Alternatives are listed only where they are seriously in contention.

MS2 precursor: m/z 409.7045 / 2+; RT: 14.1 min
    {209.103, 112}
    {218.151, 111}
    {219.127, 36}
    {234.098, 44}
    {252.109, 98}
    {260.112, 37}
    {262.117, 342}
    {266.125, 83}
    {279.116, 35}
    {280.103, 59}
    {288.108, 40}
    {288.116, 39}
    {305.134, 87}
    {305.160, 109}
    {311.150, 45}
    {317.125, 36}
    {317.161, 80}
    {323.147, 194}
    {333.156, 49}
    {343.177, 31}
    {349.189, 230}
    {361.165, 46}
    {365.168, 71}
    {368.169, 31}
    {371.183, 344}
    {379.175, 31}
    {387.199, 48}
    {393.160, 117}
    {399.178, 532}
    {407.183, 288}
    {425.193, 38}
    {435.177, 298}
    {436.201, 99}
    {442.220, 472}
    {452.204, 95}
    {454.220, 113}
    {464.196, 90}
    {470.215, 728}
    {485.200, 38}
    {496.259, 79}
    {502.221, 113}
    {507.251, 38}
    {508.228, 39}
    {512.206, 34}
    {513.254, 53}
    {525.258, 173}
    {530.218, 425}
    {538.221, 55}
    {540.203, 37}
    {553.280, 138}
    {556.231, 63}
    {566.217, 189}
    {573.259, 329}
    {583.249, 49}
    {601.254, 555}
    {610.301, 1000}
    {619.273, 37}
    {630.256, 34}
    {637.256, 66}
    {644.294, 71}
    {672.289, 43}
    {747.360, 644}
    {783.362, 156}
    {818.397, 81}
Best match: AHGGFMAK, 99%
Formula: C36H55N11O9S
Cleavages seen: 7 of 7
Protein match: Transcription termination/antitermination protein NusA (nusA, A0A0H3C3M7)
Location: 209-216
Taxon: Caulobacter vibrioides
Neutral mass: 817.394 Da
What each peak is:
    {209.103, 112} <b2>
    {218.151, 111} <y2>
    {219.127, 36} <?>
    {234.098, 44} <?>
    {252.109, 98} <int HGG>
    {260.112, 37} <?>
    {262.117, 342} <int GGF>
    {266.125, 83} <b3>
    {279.116, 35} <int FM>
    {280.103, 59} <?>
    {288.108, 40} <?>
    {288.116, 39} <?>
    {305.134, 87} <b4-H2O>
    {305.160, 109} <?>
    {311.150, 45} <?>
    {317.125, 36} <?>
    {317.161, 80} <?>
    {323.147, 194} <b4>
    {333.156, 49} <?>
    {343.177, 31} <?>
    {349.189, 230} <y3>
    {361.165, 46} <?>
    {365.168, 71} <?>
    {368.169, 31} <?>
    {371.183, 344} <?>
    {379.175, 31} <?>
    {387.199, 48} <?>
    {393.160, 117} <int GGFM>
    {399.178, 532} <int HGGF>
    {407.183, 288} <?>
    {425.193, 38} <?>
    {435.177, 298} <?>
    {436.201, 99} <?>
    {442.220, 472} <a5>
    {452.204, 95} <b5-H2O>
    {454.220, 113} <?>
    {464.196, 90} <?>
    {470.215, 728} <b5>
    {485.200, 38} <?>
    {496.259, 79} <y4>
    {502.221, 113} <?>
    {507.251, 38} <?>
    {508.228, 39} <?>
    {512.206, 34} <?>
    {513.254, 53} <?>
    {525.258, 173} <?>
    {530.218, 425} <?>
    {538.221, 55} <?>
    {540.203, 37} <?>
    {553.280, 138} <y5>
    {556.231, 63} <?>
    {566.217, 189} <?>
    {573.259, 329} <a6>
    {583.249, 49} <b6-H2O>
    {601.254, 555} <b6>
    {610.301, 1000} <y6>
    {619.273, 37} <?>
    {630.256, 34} <?>
    {637.256, 66} <?>
    {644.294, 71} <a7>
    {672.289, 43} <b7>
    {747.360, 644} <y7>
    {783.362, 156} <?>
    {818.397, 81} <prec>

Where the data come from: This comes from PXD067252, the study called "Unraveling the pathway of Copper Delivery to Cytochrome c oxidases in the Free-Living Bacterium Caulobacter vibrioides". Sample: Caulobacter vibrioides NA1000. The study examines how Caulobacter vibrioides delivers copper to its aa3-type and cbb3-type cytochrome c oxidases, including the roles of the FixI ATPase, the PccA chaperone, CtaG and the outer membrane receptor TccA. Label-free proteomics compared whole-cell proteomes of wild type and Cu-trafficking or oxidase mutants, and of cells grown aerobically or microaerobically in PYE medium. Experimental condition: strain: NA1000; material: whole cells. Peptides were generated by digestion with trypsin. The instrument in this experiment was timsTOF Pro.